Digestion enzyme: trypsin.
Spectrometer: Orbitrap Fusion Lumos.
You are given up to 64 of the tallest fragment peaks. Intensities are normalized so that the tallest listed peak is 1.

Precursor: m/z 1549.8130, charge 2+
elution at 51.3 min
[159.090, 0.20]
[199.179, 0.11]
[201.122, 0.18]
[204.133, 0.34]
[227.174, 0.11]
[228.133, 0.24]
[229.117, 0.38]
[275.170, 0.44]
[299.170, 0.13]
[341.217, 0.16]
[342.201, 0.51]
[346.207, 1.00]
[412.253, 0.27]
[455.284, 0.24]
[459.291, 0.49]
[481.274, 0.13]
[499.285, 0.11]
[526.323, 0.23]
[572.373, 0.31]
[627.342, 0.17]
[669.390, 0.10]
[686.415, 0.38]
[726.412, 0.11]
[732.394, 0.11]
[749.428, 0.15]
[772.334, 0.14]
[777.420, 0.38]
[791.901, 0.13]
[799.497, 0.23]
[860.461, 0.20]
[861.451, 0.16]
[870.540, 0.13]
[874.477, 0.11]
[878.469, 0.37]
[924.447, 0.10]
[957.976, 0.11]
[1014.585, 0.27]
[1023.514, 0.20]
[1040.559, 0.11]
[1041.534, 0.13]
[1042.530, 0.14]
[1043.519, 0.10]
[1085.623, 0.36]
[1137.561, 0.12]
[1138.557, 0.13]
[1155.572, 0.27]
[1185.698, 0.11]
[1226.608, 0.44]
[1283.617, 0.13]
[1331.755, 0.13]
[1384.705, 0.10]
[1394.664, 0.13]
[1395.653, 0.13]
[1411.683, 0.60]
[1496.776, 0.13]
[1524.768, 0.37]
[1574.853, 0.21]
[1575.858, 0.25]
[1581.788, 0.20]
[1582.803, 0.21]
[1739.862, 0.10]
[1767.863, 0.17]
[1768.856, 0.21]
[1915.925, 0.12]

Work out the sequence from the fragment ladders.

Precursor: m/z 1549.8130; charge: 2+; neutral mass: 3097.611 Da.

y series | from C-terminus | start H2O + H+ (19.018):
y2 204.133: +185.115 = perhaps G + K (order unknown)
y3 275.170: +71.037 = A
y4 346.207: +71.037 = A
y5 459.291: +113.084 = L/I
y6 572.373: +113.082 = L/I
y7 686.415: +114.042 = N
y8 799.497: +113.082 = L/I
y9 870.540: +71.043 = A
y11 1014.585: +144.045 = perhaps G + S (order unknown)
y12 1085.623: +71.038 = A
y14 1331.755: +246.132 = perhaps F + V (order unknown)
y16 1574.853: +243.098 = perhaps D + Q, or E + N, or G + W (order unknown)
Last y -> MH+ (whole peptide): 1523.77 = a gap (residues unknown)

With a proton (1.007) as the starting point, the b ladder from the N-terminus reads:
b2 229.117: +228.110 = perhaps D + L/I, or E + V, or M + P (order unknown)
b3 342.201: +113.084 = L/I
b4 455.284: +113.083 = L/I
b5 526.323: +71.039 = A
b7 777.420: +251.097 = perhaps H + N (order unknown)
b8 878.469: +101.049 = T
b9 1041.534: +163.065 = Y
b10 1155.572: +114.038 = N
b11 1226.608: +71.036 = A
b12 1283.617: +57.009 = G
b13 1411.683: +128.066 = Q
b14 1524.768: +113.085 = L/I
b15 1581.788: +57.020 = G
b16 1767.863: +186.075 = W

The steps fix <gap 228.110>LLA<gap 251.097>TYNAGQLGW<gap 246.132>A<gap 144.045>ALNLLAA<gap 185.115>, where a mass stands for residues that they leave open. L = Leu or Ile.

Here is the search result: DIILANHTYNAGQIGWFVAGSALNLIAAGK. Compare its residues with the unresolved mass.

228.110 = DI (calculated 228.111)
251.097 = NH (calculated 251.102)
246.132 = FV (calculated 246.137)
144.045 = GS (calculated 144.053)
185.115 = GK (calculated 185.116)
Calculated mass 3097.635 Da; observed 3097.611 Da.

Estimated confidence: very strong, 99%
Fragment assignments: y2+ +GK at 204.133 | y3+ +A at 275.170 | y4+ +A at 346.207 | y5+ +I at 459.291 | y6+ +L at 572.373 | y7+ +N at 686.415 | y8+ +L at 799.497 | y9+ +A at 870.540 | y11+ +GS at 1014.585 | y12+ +A at 1085.623 | y14+ +FV at 1331.755 | y16+ +GW at 1574.853 | b2+ +DI at 229.117 | b3+ +I at 342.201 | b4+ +L at 455.284 | b5+ +A at 526.323 | b7+ +NH at 777.420 | b8+ +T at 878.469 | b9+ +Y at 1041.534 | b10+ +N at 1155.572 | b11+ +A at 1226.608 | b12+ +G at 1283.617 | b13+ +Q at 1411.683 | b14+ +I at 1524.768 | b15+ +G at 1581.788 | b16+ +W at 1767.863 | b17++ +F at 957.976 | y7-NH3+ at 669.390 | b8-H2O+ at 860.461 | b8-NH3+ at 861.451 | b9-H2O+ at 1023.514 | b10-H2O+ at 1137.561 | b10-NH3+ at 1138.557 | b13-NH3+ at 1394.664 | a2+ at 201.122 | a7+ at 749.428 | a14+ at 1496.776 | int II-CO at 199.179 | int II at 227.174 | int LN at 228.133 | int LAN at 299.170 | int LNL at 341.217 | int ILAN at 412.253 | immonium W at 159.090 | b9+ 13C at 1042.530 | y16+ 13C at 1575.858 | b15+ 13C at 1582.803 | b16+ 13C at 1768.856